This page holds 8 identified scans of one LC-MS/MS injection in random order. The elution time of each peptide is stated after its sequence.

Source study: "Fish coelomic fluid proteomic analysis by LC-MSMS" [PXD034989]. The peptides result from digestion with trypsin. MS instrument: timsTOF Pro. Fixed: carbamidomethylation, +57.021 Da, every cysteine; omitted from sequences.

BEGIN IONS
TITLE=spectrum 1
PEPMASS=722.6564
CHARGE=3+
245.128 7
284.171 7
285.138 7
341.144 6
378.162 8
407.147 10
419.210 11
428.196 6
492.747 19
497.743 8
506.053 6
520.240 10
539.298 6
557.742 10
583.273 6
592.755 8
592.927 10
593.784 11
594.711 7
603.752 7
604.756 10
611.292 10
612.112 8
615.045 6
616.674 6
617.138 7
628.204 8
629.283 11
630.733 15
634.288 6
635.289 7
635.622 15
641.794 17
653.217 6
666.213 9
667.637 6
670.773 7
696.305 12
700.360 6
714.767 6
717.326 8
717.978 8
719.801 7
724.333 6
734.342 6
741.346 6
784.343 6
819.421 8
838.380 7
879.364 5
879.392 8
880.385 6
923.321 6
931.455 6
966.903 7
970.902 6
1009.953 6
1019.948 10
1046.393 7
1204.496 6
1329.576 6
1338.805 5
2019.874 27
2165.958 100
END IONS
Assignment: FDKENTMNSDFHVSETHK (99%)
Fragment assignments: y2 (284.171), y7++ (419.210), y8++ (492.747), b4 (520.240), y5-H2O (583.273), y10++ (593.784), b5 (634.288), y16+++ (635.289), y11-H2O++ (641.794), y6 (700.360), b6-H2O (717.326), y7-H2O (819.421), y15-H2O++ (879.392), y17++ (1009.953), b17 (2019.874), precursor (2165.958)
RT: 23.9 min

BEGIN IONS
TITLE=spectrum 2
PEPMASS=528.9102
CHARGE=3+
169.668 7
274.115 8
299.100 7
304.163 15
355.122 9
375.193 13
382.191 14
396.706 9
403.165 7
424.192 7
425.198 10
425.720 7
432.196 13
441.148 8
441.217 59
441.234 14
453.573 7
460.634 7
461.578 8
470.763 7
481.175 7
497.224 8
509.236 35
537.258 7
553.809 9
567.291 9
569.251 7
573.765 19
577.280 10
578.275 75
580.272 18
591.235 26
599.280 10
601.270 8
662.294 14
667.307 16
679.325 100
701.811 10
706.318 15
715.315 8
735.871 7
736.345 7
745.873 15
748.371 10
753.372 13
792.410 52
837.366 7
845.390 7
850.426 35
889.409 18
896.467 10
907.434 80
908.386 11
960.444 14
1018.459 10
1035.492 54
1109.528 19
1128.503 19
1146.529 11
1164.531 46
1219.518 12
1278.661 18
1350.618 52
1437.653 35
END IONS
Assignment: FSWEQDLTHHER (99%)
Fragment assignments: y2 (304.163), y6++ (396.706), y3-NH3 (424.192), y3 (441.217), y9-H2O++ (573.765), y4 (578.275), y5-NH3 (662.294), y10-NH3++ (667.307), y5 (679.325), y6 (792.410), y7 (907.434), y8-NH3 (1018.459), y8 (1035.492), y9-H2O (1146.529), y9 (1164.531), y10 (1350.618), y11 (1437.653)
RT: 37.3 min

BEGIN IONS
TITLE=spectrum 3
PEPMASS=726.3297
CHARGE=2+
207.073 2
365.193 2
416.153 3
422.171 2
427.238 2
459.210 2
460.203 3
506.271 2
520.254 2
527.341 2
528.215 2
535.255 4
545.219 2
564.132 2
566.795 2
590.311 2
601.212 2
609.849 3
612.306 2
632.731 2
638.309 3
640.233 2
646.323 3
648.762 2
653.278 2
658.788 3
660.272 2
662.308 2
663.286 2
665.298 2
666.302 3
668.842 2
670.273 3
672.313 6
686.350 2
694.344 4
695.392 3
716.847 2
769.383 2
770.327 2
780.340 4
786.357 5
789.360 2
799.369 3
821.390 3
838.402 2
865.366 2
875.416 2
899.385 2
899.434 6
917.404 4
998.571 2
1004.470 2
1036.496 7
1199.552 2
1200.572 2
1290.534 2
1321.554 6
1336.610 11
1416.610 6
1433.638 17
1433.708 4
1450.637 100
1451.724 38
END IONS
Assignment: DHYHLNHLCDK (99%)
Fragment assignments: b3 (416.153), y3 (422.171), b7++ (459.210), y4 (535.255), b10++ (653.278), b5 (666.302), y5 (672.313), b6 (780.340), y6 (786.357), b7-H2O (899.385), y7 (899.434), b7 (917.404), y8 (1036.496), y9 (1199.552), y10 (1336.610)
RT: 1.4 min

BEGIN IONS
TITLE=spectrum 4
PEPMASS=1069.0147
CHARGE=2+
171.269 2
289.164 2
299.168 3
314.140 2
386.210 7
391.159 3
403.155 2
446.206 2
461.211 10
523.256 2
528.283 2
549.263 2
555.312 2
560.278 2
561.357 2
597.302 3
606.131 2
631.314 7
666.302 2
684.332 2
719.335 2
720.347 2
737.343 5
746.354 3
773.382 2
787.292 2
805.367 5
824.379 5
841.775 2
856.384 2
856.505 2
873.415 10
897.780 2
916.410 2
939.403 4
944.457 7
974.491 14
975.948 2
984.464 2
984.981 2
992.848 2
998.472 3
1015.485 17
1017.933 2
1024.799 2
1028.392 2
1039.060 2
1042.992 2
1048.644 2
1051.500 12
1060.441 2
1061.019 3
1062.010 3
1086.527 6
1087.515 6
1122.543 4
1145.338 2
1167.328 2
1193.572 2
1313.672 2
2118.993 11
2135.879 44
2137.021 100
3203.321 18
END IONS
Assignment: AVQSSTYSNLAAAQNAVDGNR (99%)
Fragment assignments: y2 (289.164), b3 (299.168), b4 (386.210), y4 (461.211), y5 (560.278), y6 (631.314), b7-H2O (719.335), b7 (737.343), y15-H2O++ (773.382), b8 (824.379), y8-NH3 (856.384), y8 (873.415), y9 (944.457), y10-NH3 (998.472), y10 (1015.485), b10 (1051.500), y11 (1086.527), b11 (1122.543), b12 (1193.572), y13 (1313.672), precursor (2137.021)
RT: 49.1 min

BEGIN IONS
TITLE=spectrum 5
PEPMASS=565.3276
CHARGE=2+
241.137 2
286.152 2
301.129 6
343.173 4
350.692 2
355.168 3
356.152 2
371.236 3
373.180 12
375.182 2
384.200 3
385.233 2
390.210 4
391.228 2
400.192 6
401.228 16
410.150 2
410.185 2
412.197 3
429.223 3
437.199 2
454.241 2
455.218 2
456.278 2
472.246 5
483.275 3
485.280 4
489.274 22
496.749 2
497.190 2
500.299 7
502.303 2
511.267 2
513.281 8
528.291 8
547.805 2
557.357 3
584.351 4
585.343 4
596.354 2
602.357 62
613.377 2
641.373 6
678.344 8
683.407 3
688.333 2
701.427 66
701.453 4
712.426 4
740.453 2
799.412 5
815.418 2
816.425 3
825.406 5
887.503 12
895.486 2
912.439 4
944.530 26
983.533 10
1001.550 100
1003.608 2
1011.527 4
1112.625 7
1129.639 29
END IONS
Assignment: KGGWVLVQSR (99%)
Fragment assignments: int WV (286.152), int GGW (301.129), int GWV (343.173), y3-NH3 (373.180), y3 (390.210), a4 (401.228), b4-NH3 (412.197), b4 (429.223), y4-NH3 (472.246), y4 (489.274), a5 (500.299), b5-NH3 (511.267), b5 (528.291), y5-H2O (584.351), y5-NH3 (585.343), y5 (602.357), a6 (613.377), b6 (641.373), y6-H2O (683.407), y6 (701.427), b7 (740.453), y7 (887.503), y8 (944.530), y9-H2O (983.533), y9 (1001.550), precursor (1129.639)
RT: 27.9 min

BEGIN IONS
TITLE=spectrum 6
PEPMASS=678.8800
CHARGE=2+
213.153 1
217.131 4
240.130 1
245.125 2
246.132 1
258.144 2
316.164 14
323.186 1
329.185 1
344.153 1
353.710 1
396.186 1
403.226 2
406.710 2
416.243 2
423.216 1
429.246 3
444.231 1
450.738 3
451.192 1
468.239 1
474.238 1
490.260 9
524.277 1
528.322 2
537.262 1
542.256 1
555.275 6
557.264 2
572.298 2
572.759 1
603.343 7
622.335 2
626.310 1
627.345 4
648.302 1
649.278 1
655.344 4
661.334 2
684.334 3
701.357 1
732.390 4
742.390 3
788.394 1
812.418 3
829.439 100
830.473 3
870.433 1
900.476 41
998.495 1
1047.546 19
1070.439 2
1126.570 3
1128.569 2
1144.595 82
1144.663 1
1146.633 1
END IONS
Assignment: IVPFAPELSQQK (99%)
Fragment assignments: int PF-CO (217.131), int PF (245.125), y2-NH3 (258.144), int PFA (316.164), int SQQ (344.153), y3 (403.226), y7-NH3++ (406.710), y8++ (450.738), y4 (490.260), y9++ (524.277), b5 (528.322), int PFAPE (542.256), int PELSQ (555.275), y5 (603.343), y11++ (622.335), int PFAPEL (655.344), y6 (732.390), y7-NH3 (812.418), y7 (829.439), y8 (900.476), y9 (1047.546), y10-H2O (1126.570), y10 (1144.595)
RT: 58.5 min

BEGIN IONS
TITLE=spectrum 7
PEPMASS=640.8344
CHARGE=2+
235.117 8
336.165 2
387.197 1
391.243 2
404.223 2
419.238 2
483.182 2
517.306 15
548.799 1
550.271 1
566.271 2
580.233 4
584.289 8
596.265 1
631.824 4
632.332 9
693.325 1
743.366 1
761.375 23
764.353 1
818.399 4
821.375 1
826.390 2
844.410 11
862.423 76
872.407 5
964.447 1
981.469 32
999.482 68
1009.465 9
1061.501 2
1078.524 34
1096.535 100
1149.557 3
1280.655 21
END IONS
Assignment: LAPHTEDLQTR (99%)
Fragment assignments: int PH (235.117), int PHT (336.165), y3-NH3 (387.197), a4 (391.243), y3 (404.223), b4 (419.238), int HTED (483.182), y4 (517.306), int PHTED (580.233), y10++ (584.289), precursor-H2O++ (631.824), y5 (632.332), y6-H2O (743.366), y6 (761.375), b7 (764.353), y7-H2O (844.410), y7 (862.423), y8-H2O (981.469), y8 (999.482), y9-H2O (1078.524), y9 (1096.535), y10-H2O (1149.557), precursor (1280.655)
RT: 15.5 min

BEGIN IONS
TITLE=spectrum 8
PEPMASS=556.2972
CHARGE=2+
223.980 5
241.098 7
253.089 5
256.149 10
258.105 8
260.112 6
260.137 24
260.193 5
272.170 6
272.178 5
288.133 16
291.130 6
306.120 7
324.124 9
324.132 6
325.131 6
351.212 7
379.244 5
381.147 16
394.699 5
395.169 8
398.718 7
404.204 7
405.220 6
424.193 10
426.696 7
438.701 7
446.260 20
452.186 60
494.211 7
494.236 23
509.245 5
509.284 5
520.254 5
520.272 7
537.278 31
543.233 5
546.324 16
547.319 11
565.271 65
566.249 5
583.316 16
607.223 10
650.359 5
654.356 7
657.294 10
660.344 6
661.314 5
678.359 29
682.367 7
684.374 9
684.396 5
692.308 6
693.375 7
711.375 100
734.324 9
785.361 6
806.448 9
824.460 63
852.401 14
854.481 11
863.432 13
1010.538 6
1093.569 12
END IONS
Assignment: TWIGAHDAIK (99%)
Fragment assignments: a2 (260.137), y2 (260.193), b2 (288.133), int AHDA (395.169), b8++ (426.696), y4 (446.260), y5 (583.316), y6 (654.356), y7 (711.375), y8-H2O (806.448), y8 (824.460), b8 (852.401), y9 (1010.538)
RT: 29.8 min